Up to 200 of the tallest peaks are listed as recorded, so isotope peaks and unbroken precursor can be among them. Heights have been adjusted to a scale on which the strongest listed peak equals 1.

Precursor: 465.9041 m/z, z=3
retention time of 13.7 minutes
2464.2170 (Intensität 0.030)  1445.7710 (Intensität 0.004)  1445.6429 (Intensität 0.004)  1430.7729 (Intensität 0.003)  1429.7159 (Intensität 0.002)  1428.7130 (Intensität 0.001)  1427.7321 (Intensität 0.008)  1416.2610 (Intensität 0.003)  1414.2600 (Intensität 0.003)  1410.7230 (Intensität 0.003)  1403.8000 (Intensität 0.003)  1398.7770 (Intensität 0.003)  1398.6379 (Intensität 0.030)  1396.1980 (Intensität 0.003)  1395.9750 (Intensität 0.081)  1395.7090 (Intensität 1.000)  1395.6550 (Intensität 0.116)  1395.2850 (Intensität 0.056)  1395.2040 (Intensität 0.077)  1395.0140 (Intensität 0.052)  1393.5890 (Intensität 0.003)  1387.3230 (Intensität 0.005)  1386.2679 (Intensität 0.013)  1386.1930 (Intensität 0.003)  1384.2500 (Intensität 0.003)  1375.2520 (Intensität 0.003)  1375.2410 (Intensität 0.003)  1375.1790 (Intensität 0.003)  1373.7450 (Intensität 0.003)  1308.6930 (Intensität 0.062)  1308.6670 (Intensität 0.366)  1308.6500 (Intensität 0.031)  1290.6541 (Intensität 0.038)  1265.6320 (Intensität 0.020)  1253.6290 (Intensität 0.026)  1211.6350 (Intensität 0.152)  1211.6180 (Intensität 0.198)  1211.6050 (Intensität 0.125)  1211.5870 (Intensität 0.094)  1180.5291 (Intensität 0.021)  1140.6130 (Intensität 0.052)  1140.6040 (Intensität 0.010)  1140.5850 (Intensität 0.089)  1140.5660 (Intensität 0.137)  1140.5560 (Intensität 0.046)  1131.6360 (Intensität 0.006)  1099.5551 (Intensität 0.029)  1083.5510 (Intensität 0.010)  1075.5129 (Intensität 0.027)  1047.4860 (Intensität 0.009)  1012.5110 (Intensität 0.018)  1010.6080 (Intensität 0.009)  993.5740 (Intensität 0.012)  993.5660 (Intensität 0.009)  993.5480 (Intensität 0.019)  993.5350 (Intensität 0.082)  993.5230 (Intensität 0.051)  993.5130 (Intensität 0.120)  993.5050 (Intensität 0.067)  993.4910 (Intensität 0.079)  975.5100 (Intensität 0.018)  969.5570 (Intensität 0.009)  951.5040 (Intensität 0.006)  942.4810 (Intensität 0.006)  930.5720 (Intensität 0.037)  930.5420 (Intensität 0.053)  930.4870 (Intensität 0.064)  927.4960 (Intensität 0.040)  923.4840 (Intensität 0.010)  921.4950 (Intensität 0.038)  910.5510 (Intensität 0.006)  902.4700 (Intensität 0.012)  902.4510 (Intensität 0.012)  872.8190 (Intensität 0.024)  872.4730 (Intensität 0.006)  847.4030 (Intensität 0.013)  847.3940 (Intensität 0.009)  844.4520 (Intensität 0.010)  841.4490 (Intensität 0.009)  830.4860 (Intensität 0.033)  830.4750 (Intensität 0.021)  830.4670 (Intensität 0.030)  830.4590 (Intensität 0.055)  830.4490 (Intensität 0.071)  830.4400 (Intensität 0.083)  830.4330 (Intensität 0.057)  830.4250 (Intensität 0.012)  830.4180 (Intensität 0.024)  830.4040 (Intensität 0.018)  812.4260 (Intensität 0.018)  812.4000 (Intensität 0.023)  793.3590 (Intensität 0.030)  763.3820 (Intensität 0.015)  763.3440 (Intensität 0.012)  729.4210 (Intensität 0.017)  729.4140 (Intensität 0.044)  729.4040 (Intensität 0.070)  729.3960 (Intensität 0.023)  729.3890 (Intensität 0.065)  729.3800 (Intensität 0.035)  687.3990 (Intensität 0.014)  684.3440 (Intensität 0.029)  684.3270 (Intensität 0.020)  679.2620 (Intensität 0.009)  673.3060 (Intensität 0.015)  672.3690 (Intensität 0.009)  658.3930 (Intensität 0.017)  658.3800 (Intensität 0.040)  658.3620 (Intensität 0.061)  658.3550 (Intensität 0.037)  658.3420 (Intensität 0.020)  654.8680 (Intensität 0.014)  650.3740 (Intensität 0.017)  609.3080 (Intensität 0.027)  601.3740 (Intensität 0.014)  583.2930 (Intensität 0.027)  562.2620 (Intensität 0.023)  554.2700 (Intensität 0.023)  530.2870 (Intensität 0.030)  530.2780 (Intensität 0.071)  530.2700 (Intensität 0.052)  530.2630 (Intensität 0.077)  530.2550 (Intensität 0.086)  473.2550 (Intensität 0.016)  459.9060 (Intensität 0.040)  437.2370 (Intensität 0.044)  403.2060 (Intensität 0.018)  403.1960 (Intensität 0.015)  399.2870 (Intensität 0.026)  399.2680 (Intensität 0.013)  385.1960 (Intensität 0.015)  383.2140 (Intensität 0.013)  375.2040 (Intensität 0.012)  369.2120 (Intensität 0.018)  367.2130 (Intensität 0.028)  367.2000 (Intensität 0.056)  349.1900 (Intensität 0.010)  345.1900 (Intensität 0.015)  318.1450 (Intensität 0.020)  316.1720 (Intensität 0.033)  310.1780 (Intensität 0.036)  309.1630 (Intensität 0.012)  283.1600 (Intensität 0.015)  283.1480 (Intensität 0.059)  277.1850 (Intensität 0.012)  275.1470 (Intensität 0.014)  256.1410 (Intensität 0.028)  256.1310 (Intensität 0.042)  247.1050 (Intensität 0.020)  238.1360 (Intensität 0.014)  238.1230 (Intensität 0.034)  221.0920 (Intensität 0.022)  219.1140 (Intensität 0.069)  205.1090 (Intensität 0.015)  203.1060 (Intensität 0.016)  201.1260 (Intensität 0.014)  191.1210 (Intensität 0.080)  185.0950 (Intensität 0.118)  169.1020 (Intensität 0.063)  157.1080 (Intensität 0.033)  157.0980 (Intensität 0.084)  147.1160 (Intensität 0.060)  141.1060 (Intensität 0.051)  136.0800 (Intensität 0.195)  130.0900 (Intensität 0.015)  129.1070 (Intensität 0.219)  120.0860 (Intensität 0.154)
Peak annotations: y1+ = 147.1160; y2+ = 310.1780; y3+ = 367.2000; y4+ = 530.2630; y5+ = 658.3550; y6+ = 729.3960; y7+ = 830.4400; y8+ = 993.5050; y9+ = 1140.5660; y10+ = 1211.6050; y11+ = 1308.6670; b2+ = 185.0950; b3+ = 256.1310; b4+ = 403.2060; y1-NH3+ = 130.0900; y3-H2O+ = 349.1900; y7-H2O+ = 812.4260; y8-H2O+ = 975.5100; y11-H2O+ = 1290.6541; b3-H2O+ = 238.1230; b4-H2O+ = 385.1960; a2+ = 157.0980; a4+ = 375.2040; p-H2O+++ = 459.9060; p+ = 1395.7090; internal PAF = 316.1720
First choice: SPAFYTAKYGYK (confident)
Molecular formula: C68H94N14O18
Monoisotopic mass: 1394.6871 Da
Precursor mass error: +2.4 ppm
Matched intensity: 35%
Bonds covered: 11 of 11
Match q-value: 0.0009
Species: Homo sapiens
Observed mass: 1394.690 Da

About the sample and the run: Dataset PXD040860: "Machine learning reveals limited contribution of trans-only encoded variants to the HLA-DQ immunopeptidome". Taxonomy: Homo sapiens. Recorded for this sample: run type: fraction series; strain: IHW09100; material: HLA-homozygous B lymphoblastoid cells; medium: RPMI with 15% fetal bovine serum and sodium pyruvate; extract: HLA-DQ-bound peptides (SPVL3 antibody affinity eluate); fraction: RP-HPLC fraction 19. Proteolytic digestion was not part of the sample preparation. The instrument used was TripleTOF 5600.